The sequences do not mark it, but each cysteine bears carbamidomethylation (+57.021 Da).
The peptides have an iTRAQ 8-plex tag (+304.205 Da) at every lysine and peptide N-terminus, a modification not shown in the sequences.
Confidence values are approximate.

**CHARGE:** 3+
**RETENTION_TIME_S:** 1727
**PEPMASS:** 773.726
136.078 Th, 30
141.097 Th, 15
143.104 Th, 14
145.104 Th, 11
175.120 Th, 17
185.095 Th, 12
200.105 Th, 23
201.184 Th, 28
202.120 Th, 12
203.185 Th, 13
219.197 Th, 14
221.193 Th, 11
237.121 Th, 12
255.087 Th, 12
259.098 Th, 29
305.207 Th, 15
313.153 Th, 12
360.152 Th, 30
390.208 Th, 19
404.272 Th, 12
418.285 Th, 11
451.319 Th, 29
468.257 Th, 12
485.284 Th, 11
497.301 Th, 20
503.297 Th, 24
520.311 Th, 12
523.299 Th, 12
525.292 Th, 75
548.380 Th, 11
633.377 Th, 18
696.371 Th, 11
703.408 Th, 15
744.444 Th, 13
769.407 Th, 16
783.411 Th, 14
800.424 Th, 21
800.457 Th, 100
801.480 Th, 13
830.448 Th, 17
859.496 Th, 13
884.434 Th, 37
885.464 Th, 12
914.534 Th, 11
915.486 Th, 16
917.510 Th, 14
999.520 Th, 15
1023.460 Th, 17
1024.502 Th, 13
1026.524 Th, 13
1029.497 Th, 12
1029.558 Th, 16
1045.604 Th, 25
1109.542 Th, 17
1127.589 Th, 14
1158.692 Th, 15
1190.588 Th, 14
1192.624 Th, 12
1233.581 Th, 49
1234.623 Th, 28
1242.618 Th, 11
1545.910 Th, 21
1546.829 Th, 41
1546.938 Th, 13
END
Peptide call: GYPFDAATYNDPSIISQR 99%
PTMs: only the fixed ones
Formula: C97[13C]7H155N26[15N]O33
Theoretical neutral mass: 2318.1486 Da
Share of listed intensity explained: 36%
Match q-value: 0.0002
Measured neutral mass: 2318.156 Da
Assignments: Y immonium at 136.078, y(1) at 175.120, int. PFD at 360.152, y(3) at 390.208, y(4)-18 at 485.284, a(2) at 497.301, y(4) at 503.297, b(2) at 525.292, y(6) at 703.408, b(4) at 769.407, y(7) at 800.457, b(5) at 884.434, y(8) at 915.486, b(7) at 1026.524, b(8)-18 at 1109.542, b(8) at 1127.589

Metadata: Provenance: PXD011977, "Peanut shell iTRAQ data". Derived from Arachis hypogaea. Sample details: run type: fraction series; material: shell; extract: high-pH reversed-phase peptide fraction; itraq channels: mixed treatment conditions. Digestion: trypsin. Data acquired on TripleTOF 5600.